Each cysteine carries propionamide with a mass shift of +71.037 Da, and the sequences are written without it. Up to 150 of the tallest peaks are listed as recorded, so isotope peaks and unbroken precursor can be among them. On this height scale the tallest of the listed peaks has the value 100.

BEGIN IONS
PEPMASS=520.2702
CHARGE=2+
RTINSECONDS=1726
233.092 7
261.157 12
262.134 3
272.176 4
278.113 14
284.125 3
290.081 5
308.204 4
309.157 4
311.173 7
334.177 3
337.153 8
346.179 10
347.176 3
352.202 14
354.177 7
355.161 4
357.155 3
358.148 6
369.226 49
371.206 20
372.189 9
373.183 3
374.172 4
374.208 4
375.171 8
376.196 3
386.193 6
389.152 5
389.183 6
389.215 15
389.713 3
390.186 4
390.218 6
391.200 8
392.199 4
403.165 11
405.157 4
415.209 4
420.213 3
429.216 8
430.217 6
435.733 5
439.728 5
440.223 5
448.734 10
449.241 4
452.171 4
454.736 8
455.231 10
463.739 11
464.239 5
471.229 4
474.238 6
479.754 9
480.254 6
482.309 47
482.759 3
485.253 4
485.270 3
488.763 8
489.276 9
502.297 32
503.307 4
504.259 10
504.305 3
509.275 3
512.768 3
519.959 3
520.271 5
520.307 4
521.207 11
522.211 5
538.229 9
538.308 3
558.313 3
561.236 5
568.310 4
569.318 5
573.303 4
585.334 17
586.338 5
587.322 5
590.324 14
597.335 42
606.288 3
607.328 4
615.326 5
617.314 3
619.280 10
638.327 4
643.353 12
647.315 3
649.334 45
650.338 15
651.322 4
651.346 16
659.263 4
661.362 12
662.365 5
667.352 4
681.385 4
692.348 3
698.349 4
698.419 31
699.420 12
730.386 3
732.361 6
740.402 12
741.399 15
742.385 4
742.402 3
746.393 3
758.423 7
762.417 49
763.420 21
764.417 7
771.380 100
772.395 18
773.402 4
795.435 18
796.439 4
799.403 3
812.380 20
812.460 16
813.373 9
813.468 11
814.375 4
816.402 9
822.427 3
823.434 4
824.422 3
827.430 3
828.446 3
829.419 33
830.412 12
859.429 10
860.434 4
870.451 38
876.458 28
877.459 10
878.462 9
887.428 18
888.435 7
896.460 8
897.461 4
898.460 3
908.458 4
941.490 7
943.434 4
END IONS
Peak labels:
261.157,y2
278.113,b2
371.206,y3-H2O
372.189,y3-NH3
373.183,b3-H2O
374.172,b3-NH3
374.208,internal-LM[Oxidation]I
375.171,internal-NLM[Oxidation]
389.183,internal-M[Oxidation]IQ
389.215,y3
390.218,y3 iso1
391.200,b3
474.238,b4-CH4SO
485.270,y4-NH3
502.297,y4
538.229,b4
585.334,y5-CH4SO
586.338,y5-CH4SO iso1
587.322,b5-CH4SO
649.334,y5
650.338,y5 iso1
651.322,b5
698.419,y6-CH4SO
699.420,y6-CH4SO iso1
762.417,y6
763.420,y6 iso1
764.417,y6 iso2
812.460,y7-CH4SO
813.468,y7-CH4SO iso1
829.419,b7-CH4SO
859.429,y7-NH3
860.434,y7-NH3 iso1
876.458,y7
877.459,y7 iso1
878.462,y7 iso2
Candidate peptides:
- YNLM[Oxidation]IQNK - 99%
Mods: oxidation on M4 | Formula: C45H74N12O14S | Precursor error: +8.7 ppm | Intensity explained: 34% | Backbone bonds with an ion: 6 of 7 | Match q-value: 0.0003 | Cleavage: one end was not made by the enzyme

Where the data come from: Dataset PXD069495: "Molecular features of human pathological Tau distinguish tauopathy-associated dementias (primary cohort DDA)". The sample originates from Homo sapiens. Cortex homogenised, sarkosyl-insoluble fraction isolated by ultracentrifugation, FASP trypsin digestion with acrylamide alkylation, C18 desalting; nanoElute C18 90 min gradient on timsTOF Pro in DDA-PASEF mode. Sample conditions: material: cerebral cortex; clinical group: chronic traumatic encephalopathy; extract: sarkosyl-insoluble fraction. The protein sample was treated with trypsin for digestion. The instrument used was timsTOF Pro.